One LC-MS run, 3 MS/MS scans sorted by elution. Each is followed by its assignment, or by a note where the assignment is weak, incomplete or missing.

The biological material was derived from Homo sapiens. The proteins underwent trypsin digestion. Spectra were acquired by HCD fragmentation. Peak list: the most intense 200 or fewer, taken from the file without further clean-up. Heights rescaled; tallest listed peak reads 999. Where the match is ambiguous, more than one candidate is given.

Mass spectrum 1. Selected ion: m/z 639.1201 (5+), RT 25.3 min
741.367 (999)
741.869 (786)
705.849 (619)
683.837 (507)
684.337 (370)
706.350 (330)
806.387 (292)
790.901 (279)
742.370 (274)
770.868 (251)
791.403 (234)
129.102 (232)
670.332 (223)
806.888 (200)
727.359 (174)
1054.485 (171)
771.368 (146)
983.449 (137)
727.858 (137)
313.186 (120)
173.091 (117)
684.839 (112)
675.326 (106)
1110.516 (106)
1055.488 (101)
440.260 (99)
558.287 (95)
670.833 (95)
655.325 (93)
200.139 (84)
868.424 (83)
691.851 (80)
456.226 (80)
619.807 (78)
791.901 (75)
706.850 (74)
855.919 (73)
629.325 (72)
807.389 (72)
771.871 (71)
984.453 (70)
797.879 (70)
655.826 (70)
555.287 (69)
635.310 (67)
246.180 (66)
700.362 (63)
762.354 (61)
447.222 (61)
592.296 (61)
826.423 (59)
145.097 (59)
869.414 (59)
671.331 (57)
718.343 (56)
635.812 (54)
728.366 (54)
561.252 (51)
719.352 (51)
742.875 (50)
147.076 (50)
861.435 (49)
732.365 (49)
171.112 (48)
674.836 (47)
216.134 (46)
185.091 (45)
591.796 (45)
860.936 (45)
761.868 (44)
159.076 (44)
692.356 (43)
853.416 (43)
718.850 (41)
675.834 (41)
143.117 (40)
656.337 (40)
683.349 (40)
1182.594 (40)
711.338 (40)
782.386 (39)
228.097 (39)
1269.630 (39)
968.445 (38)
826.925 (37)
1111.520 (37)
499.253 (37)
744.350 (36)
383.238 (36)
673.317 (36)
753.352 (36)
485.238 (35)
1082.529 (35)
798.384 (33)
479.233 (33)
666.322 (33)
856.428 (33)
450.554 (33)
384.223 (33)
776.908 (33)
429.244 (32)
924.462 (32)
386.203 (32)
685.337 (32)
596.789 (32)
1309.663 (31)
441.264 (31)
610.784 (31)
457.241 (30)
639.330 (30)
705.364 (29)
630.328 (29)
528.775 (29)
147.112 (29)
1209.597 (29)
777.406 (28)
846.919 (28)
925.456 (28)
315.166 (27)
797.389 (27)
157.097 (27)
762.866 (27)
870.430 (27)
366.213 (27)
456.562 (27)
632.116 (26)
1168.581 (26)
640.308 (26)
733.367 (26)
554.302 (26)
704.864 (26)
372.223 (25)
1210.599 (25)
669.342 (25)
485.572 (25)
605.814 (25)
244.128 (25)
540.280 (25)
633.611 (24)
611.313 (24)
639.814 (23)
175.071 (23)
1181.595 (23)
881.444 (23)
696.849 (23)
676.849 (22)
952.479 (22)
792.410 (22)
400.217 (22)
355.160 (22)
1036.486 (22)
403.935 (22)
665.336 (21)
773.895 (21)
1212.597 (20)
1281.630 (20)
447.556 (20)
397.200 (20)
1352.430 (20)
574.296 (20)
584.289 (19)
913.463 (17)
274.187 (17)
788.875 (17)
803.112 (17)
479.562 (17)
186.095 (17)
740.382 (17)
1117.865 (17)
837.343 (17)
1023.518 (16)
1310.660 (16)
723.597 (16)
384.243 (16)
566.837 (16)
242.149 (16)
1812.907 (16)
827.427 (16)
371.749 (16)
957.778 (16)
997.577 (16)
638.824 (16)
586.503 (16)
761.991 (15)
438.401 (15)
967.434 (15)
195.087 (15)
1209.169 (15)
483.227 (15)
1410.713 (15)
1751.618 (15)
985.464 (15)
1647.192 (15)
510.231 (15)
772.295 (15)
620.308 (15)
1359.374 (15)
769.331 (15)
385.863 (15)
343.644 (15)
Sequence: TAAKGEAAAERPGEAAVASSPSKAN[+0.9840]GQENGHVK (confidence 0.80); else TAAKGEAAAERPGEAAVASSPSKANGQEN[+0.9840]GHVK (confidence 0.15)
The site of the modification is ambiguous.
Protein: Myristoylated alanine-rich C-kinase substrate (MARCKS, P29966); Organism: Homo sapiens
Assigned peaks (top candidate): 129.102 [y1-H2O]; 143.117 [internal AV-CO]; 145.097 [a2]; 147.076 [internal SS-CO]; 147.112 [y1]; 157.097 [internal SP-CO]; 159.076 [internal AS]; 171.112 [internal AV]; 173.091 [b2]; 175.071 [internal SS]; 185.091 [internal SP]; 195.087 [internal GH]; 200.139 [internal AK]; 216.134 [a3]; 242.149 [internal AAV]; 244.128 [b3]; 246.180 [y2]; 313.186 [internal PSK]; 315.166 [b7++]; 355.160 [internal PGEA]; 366.213 [y3-NH3]; 372.223 [b4]; 383.238 [y3]; 384.223 [internal PSKA]; 384.243 [y3 isotope]; 386.203 [b9++]; 397.200 [y7-H2O++]; 400.217 [internal SPSK]; 429.244 [b5]; 440.260 [y4]; 441.264 [y4 isotope]; 447.222 [b14+++]; 447.556 [b14+++ isotope]; 456.226 [y13+++]; 456.562 [y13+++ isotope]; 483.227 [y9-H2O++]; 485.238 [y14+++]; 485.572 [y14+++ isotope]; 499.253 [internal PSKAN[+0.9840]]; 528.775 [b11++]; 540.280 [b6-H2O]; 554.302 [y5]; 558.287 [b6]; 591.796 [y11++]; 592.296 [y11++ isotope]; 605.814 [b13++]; 611.313 [b7-H2O]; 629.325 [b7]; 630.328 [b7 isotope]; 635.310 [y12++]; 635.812 [y12++ isotope]; 665.336 [y6-H2O]; 666.322 [y6-NH3]; 670.332 [b14++]; 670.833 [b14++ isotope]; 671.331 [b14++ 2nd isotope]; 674.836 [y13-H2O++]; 675.326 [y13-NH3++]; 675.834 [y13-NH3++ isotope]; 683.349 [y6]; 683.837 [y13++]; 684.337 [y13++ isotope]; 684.839 [y13++ 2nd isotope]; 685.337 [y13++ 3rd isotope]; 696.849 [b15-H2O++]; 700.362 [b8]; 705.849 [b15++]; 706.350 [b15++ isotope]; 706.850 [b15++ 2nd isotope]; 718.343 [y14-H2O++]; 718.850 [y14-H2O++ isotope]; 719.352 [y14-H2O++ 2nd isotope]; 727.359 [y14++]; 727.858 [y14++ isotope]; 728.366 [y14++ 2nd isotope]; 732.365 [b16-H2O++]; 741.367 [b16++]; 741.869 [b16++ isotope]; 742.370 [b16++ 2nd isotope]; 742.875 [b16++ 3rd isotope]; 761.868 [y15-H2O++]; 762.354 [y15-NH3++]; 770.868 [y15++]; 771.368 [y15++ isotope]; 771.871 [y15++ 2nd isotope]; 782.386 [b17-NH3++]; 790.901 [b17++]; 791.403 [b17++ isotope]; 791.901 [b17++ 2nd isotope]; 792.410 [b17++ 3rd isotope]; 797.389 [y16-H2O++]; 797.879 [y16-NH3++]; 798.384 [y16-NH3++ isotope]; 806.387 [y16++]; 806.888 [y16++ isotope]; 807.389 [y16++ 2nd isotope]; 826.423 [b18++]; 826.925 [b18++ isotope]; 827.427 [b18++ 2nd isotope]; 846.919 [y17-H2O++]; 855.919 [y17++]; 856.428 [y17++ isotope]; 860.936 [b19-H2O++]; 861.435 [b19-H2O++ isotope]; 868.424 [y8]; 983.449 [y9]; 984.453 [y9 isotope]; 985.464 [y9 2nd isotope]; 1036.486 [y10-H2O]; 1054.485 [y10]; 1055.488 [y10 isotope]; 1182.594 [y11]

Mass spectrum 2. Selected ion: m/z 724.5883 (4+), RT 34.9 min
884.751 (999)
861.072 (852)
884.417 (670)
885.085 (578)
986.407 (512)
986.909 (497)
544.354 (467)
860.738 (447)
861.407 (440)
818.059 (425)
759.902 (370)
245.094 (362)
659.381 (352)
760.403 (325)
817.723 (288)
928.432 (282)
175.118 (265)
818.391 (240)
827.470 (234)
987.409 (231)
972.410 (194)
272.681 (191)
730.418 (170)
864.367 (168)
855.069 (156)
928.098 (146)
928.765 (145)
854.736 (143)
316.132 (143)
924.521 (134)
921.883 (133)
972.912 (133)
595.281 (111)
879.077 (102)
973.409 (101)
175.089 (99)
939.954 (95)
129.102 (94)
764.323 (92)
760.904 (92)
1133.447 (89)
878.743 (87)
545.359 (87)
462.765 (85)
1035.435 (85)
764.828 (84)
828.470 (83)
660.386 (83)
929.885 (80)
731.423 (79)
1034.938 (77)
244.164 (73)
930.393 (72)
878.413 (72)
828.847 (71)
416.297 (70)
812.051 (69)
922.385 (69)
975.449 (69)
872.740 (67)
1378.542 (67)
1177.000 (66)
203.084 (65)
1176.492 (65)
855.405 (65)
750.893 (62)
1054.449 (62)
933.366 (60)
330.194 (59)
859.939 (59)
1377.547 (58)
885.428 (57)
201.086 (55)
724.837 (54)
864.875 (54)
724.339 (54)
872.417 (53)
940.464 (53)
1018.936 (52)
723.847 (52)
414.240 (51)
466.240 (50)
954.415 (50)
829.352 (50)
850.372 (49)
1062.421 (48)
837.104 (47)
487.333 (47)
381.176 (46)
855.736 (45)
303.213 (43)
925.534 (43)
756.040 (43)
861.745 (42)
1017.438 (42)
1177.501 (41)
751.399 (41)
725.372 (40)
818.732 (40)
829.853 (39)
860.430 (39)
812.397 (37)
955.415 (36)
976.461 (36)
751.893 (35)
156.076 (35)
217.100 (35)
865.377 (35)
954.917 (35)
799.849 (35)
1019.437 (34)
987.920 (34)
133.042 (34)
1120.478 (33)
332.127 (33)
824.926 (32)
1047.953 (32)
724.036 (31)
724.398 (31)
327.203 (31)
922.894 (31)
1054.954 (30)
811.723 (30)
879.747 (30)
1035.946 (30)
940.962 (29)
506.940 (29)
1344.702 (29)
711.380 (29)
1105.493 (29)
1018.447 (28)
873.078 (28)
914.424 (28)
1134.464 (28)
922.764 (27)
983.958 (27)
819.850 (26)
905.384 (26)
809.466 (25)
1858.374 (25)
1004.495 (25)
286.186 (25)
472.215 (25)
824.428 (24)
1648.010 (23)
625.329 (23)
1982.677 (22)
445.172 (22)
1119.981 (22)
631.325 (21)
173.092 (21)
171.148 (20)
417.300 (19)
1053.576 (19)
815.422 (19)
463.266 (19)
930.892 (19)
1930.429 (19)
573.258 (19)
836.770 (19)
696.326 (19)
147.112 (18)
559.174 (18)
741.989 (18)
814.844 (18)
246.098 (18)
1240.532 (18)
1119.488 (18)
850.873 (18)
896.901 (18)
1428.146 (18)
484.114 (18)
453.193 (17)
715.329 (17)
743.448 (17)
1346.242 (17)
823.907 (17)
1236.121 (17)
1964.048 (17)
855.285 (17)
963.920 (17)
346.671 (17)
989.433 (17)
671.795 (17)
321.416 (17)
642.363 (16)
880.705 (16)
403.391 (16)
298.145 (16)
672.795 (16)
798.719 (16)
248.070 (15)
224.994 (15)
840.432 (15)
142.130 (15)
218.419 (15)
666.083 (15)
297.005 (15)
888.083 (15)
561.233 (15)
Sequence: [+42.0106]-AMAEGERTEC[+57.0215]AEPPRDEPPADGALKR (confidence 0.99)
Molecular formula: C118H191N37O44S2; Bonds covered: 21 of 25; Protein: Serine/threonine-protein phosphatase 5 (PPP5C, P53041); Organism: Homo sapiens; Order not fixed by the main ion series: E6-E9, P14-R15
Assigned peaks: 133.042 [imm(C(cam))]; 173.092 [internal AE-CO]; 175.089 [internal MA-CO]; 175.118 [y1]; 201.086 [internal AE]; 203.084 [internal MA]; 217.100 [a2]; 245.094 [b2]; 246.098 [b2 isotope]; 272.681 [y5++]; 286.186 [y2-NH3]; 303.213 [y2]; 316.132 [b3]; 330.194 [y6++]; 332.127 [internal MAE]; 381.176 [internal PPAD]; 414.240 [y8++]; 416.297 [y3]; 417.300 [y3 isotope]; 445.172 [b4]; 462.765 [y9++]; 463.266 [y9++ isotope]; 466.240 [internal PPRD]; 472.215 [internal EGER]; 487.333 [y4]; 506.940 [y14+++]; 544.354 [y5]; 545.359 [y5 isotope]; 595.281 [internal PPRDE]; 642.363 [y6-NH3]; 659.381 [y6]; 660.386 [y6 isotope]; 696.326 [y25++++]; 711.380 [y13++]; 730.418 [y7]; 731.423 [y7 isotope]; 750.893 [y14-H2O++]; 751.399 [y14-H2O++ isotope]; 759.902 [y14++]; 760.403 [y14++ isotope]; 760.904 [y14++ 2nd isotope]; 798.719 [y21+++]; 809.466 [y8-H2O]; 815.422 [y15-H2O++]; 817.723 [y22+++]; 818.059 [y22+++ isotope]; 818.391 [y22+++ 2nd isotope]; 818.732 [y22+++ 3rd isotope]; 824.428 [y15++]; 824.926 [y15++ isotope]; 827.470 [y8]; 828.470 [y8 isotope]; 859.939 [y16++]; 860.738 [y23+++]; 861.072 [y23+++ isotope]; 861.407 [y23+++ 2nd isotope]; 861.745 [y23+++ 3rd isotope]; 864.367 [b15++]; 864.875 [b15++ isotope]; 865.377 [b15++ 2nd isotope]; 884.417 [y24+++]; 884.751 [y24+++ isotope]; 885.085 [y24+++ 2nd isotope]; 921.883 [b16++]; 922.385 [b16++ isotope]; 922.894 [b16++ 2nd isotope]; 924.521 [y9]; 928.098 [y25+++]; 928.432 [y25+++ isotope]; 928.765 [y25+++ 2nd isotope]; 939.954 [y17++]; 940.464 [y17++ isotope]; 940.962 [y17++ 2nd isotope]; 986.407 [b17++]; 986.909 [b17++ isotope]; 987.409 [b17++ 2nd isotope]; 987.920 [b17++ 3rd isotope]; 989.433 [a9]; 1017.438 [b9]; 1018.447 [b9 isotope]; 1034.938 [b18++]; 1035.435 [b18++ isotope]; 1035.946 [b18++ 2nd isotope]; 1053.576 [y10]; 1176.492 [b21++]; 1177.000 [b21++ isotope]; 1177.501 [b21++ 2nd isotope]; 1240.532 [b23++]; 1377.547 [b12]; 1378.542 [b12 isotope]

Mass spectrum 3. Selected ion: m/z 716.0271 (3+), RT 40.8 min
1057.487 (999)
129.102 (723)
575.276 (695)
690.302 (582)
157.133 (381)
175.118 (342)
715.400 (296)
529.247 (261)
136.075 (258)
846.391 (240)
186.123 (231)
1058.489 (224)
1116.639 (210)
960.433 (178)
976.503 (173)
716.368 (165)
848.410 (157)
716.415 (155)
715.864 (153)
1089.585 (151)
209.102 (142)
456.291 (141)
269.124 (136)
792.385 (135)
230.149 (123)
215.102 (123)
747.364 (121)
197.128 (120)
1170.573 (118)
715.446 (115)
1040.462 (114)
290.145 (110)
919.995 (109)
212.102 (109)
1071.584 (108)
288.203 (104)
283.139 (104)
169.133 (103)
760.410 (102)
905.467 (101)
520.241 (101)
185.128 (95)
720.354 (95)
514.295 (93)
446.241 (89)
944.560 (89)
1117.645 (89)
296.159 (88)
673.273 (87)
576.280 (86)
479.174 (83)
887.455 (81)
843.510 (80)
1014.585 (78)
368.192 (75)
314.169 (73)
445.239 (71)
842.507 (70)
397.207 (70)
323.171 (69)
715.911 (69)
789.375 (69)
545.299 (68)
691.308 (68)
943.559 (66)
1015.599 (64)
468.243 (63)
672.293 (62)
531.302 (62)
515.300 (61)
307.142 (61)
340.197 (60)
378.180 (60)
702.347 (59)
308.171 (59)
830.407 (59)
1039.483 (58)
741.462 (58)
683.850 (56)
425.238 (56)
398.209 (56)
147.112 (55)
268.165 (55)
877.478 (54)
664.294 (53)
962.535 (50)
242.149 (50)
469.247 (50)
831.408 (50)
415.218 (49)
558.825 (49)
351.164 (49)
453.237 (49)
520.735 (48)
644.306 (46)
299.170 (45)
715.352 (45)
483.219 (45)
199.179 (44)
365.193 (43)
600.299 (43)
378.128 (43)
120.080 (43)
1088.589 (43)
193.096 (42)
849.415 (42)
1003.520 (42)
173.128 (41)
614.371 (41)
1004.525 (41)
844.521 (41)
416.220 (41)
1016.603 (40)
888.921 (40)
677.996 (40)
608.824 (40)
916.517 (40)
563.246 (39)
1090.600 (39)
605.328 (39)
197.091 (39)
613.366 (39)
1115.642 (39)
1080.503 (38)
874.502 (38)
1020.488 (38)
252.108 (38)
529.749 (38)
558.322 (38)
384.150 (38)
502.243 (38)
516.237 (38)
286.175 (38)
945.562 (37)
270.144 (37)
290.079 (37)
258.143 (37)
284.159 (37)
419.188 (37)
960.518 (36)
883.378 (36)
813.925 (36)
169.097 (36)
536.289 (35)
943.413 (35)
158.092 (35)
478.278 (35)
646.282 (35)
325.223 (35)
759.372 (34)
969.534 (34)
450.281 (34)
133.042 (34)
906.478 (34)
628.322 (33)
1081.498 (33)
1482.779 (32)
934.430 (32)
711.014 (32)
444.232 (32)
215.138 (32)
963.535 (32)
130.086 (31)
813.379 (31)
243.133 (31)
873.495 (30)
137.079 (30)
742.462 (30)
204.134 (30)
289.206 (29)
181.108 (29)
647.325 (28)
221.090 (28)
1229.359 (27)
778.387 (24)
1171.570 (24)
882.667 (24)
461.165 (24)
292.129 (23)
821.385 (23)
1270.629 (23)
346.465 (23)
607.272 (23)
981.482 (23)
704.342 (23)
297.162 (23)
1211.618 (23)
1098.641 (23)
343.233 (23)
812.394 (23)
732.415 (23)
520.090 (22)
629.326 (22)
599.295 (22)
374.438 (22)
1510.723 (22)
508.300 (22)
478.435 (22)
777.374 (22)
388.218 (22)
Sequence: ALGKDDFTKIPNGVN[+0.9840]GVEDR (confidence 0.99)
Molecular formula: C92H148N26O33; Bonds covered: 16 of 19; Protein: Dihydropyrimidinase (DPYS, Q14117); Organism: Homo sapiens; Order not fixed by the main ion series: A1-L2, G16-V17
Assigned peaks: 120.080 [imm(F)]; 157.133 [a2]; 158.092 [y1-NH3]; 175.118 [y1]; 185.128 [b2]; 186.123 [internal GK]; 212.102 [internal PN]; 215.102 [internal VN[+0.9840]]; 230.149 [internal TK]; 242.149 [b3]; 269.124 [internal PNG]; 290.145 [y2]; 325.223 [internal TKI-H2O]; 343.233 [internal TKI]; 368.192 [internal PNGV]; 378.128 [internal DDF]; 419.188 [y3]; 468.243 [b5-NH3]; 479.174 [internal DDFT]; 483.219 [internal PNGVN[+0.9840]]; 520.241 [y10-H2O++]; 520.735 [y10-NH3++]; 529.247 [y10++]; 529.749 [y10++ isotope]; 536.289 [b10-H2O++]; 545.299 [b10++]; 575.276 [y5]; 576.280 [y5 isotope]; 600.299 [b6]; 672.293 [y6-H2O]; 673.273 [y6-NH3]; 690.302 [y6]; 691.308 [y6 isotope]; 747.364 [b7]; 789.375 [y7]; 830.407 [b8-H2O]; 831.408 [b8-H2O isotope]; 846.391 [y8]; 848.410 [b8]; 849.415 [b8 isotope]; 888.921 [y16++]; 943.413 [y9-NH3]; 960.433 [y9]; 976.503 [b9]; 981.482 [y18++]; 1039.483 [y10-H2O]; 1040.462 [y10-NH3]; 1057.487 [y10]; 1058.489 [y10 isotope]; 1071.584 [b10-H2O]; 1089.585 [b10]; 1170.573 [y11]; 1171.570 [y11 isotope]